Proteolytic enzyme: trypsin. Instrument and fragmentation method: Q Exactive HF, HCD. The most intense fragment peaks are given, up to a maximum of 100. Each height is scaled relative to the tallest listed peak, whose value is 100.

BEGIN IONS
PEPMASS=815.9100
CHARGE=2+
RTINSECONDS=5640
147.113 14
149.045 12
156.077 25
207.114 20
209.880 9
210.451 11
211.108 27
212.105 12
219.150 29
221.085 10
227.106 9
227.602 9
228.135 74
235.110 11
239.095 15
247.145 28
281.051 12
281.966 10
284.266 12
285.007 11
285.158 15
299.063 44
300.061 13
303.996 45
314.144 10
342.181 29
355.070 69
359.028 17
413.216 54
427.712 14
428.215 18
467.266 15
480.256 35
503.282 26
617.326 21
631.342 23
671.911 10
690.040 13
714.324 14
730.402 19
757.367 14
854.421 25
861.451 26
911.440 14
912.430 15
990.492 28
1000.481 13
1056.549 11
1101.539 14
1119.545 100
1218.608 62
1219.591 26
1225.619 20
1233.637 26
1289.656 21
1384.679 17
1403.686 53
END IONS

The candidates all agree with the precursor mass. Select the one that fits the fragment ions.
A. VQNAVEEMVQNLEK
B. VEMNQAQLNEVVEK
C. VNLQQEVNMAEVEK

Answer: A (VQNAVEEMVQNLEK). b and y ions that find a matching peak: 14 for A, 1 for B and 1 for C.

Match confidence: high, 99%
Peaks accounted for:
  147.113 y_1
  211.108 b_2-NH3
  228.135 b_2
  285.158 internal-NAV
  342.181 b_3
  413.216 b_4
  503.282 y_4
  631.342 y_5
  730.402 y_6
  757.367 y_13-H2O^2
  861.451 y_7
  990.492 y_8
  1000.481 b_9
  1101.539 y_9-H2O
  1119.545 y_9
  1218.608 y_10
  1289.656 y_11
  1403.686 y_12